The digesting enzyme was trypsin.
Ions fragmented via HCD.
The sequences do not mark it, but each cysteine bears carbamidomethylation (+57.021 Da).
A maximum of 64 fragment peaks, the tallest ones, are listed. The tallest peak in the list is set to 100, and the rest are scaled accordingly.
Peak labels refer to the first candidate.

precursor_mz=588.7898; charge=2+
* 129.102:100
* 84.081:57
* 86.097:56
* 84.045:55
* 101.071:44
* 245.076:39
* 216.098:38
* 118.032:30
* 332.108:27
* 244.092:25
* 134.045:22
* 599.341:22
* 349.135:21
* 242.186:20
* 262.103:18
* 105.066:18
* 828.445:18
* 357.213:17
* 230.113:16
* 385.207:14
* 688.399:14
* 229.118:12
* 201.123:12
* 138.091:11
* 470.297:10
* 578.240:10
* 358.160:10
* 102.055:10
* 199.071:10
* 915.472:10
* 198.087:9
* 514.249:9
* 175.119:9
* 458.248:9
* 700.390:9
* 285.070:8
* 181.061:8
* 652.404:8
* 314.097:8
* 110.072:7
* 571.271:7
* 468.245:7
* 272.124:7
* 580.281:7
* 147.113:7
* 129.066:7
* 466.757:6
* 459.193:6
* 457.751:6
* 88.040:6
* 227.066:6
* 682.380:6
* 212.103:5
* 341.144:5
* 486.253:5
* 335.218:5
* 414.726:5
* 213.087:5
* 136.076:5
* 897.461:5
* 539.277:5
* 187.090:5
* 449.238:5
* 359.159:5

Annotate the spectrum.
mz,ion
134.045,y1+
262.103,y2+
349.135,y3+
578.240,y5+
242.186,b2+
357.213,b3+
470.297,b4+
599.341,b5+
700.390,b6+
828.445,b7+
414.726,b7++
915.472,b8+
244.092,y2-H2O+
245.076,y2-NH3+
332.108,y3-NH3+
682.380,b6-H2O+
897.461,b8-H2O+
449.238,b8-H2O++
580.281,p-NH3++
341.144,int(ETQ-H2O)
358.160,int(DLE)
359.159,int(ETQ)
486.253,int(KDLE)
84.045,Imm-E-H2O
84.081,Imm-K-NH3
86.097,Imm-L/I
88.040,Imm-D
101.071,Imm-Q
102.055,Imm-E

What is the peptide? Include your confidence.
LKDLETQSQD - near certain